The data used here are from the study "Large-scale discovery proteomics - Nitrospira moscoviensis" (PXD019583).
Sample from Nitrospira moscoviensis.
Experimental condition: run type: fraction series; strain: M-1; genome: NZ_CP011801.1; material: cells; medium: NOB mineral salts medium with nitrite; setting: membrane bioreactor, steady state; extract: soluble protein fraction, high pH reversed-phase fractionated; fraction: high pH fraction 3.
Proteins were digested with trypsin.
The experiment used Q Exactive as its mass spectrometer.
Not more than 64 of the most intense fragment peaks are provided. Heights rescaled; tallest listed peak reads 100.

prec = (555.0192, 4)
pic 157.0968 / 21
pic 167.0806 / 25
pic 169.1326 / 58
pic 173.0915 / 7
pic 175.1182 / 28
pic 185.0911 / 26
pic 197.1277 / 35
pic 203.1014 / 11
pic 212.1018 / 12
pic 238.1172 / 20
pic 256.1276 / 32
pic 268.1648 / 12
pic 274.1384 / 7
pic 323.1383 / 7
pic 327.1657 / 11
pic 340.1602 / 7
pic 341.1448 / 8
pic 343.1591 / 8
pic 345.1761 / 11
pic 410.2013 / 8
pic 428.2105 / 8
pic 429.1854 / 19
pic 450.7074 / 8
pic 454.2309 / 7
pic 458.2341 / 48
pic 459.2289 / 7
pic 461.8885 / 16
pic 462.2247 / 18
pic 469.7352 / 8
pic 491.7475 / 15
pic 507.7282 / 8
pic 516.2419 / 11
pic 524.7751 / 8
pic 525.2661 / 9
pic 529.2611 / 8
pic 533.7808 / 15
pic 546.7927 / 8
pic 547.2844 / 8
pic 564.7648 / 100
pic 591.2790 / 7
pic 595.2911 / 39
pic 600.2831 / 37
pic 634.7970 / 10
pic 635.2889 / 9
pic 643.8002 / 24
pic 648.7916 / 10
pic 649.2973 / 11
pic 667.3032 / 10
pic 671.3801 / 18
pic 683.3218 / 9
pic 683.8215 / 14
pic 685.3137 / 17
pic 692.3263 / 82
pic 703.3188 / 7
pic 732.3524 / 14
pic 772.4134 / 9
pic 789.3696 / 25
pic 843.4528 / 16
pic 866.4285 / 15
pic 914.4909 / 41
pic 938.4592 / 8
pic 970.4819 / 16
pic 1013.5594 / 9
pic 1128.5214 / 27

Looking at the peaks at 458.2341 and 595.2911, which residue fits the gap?
Peak-to-peak difference 137.0570; matches histidine (H), residue mass 137.0589.

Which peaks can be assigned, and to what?
ion	m/z
y1 +R	175.12
y4 +GPE	458.23
y5 +H	595.29
y6 +H	732.35
y7 +G	789.37
y9^2 +NQ	516.24
y10 +P	1128.52
y10^2	564.76
y11^2 +A	600.28
y12^2 +S	643.80
y13^2 +P	692.33
y13^3	461.89
y17^3	591.28
b2 +TT	203.10
b3 +A	274.14
b4 +A	345.18
y8-17^2	450.71
y9-17^2	507.73
y12-18^2	634.80
y12-17^2	635.29
y13-18^2	683.32
y13-17^2	683.82
b2-18	185.09
b3-18	256.13
b4-18	327.17
b5-18	428.21
b6-18	529.26
b8-18	703.32
internal-TA	173.09
internal-PN	212.10
internal-PNQ	340.16
y13^3 M+1	462.22

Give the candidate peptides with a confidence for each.
  TTAATTSSLPSAPNQGHHGPER, probability 0.99

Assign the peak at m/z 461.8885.
At m/z 461.8885: y13^3, corresponding to the last 13 residues (PSAPNQGHHGPER), charge 3+.

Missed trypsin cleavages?
It has none.

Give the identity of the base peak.
The annotation at m/z 564.7648 is y10^2, which stands for the last 10 residues (PNQGHHGPER), charge 2+.

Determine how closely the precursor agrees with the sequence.
Calculation gives m/z 555.0215, hence an error of -4.2 ppm.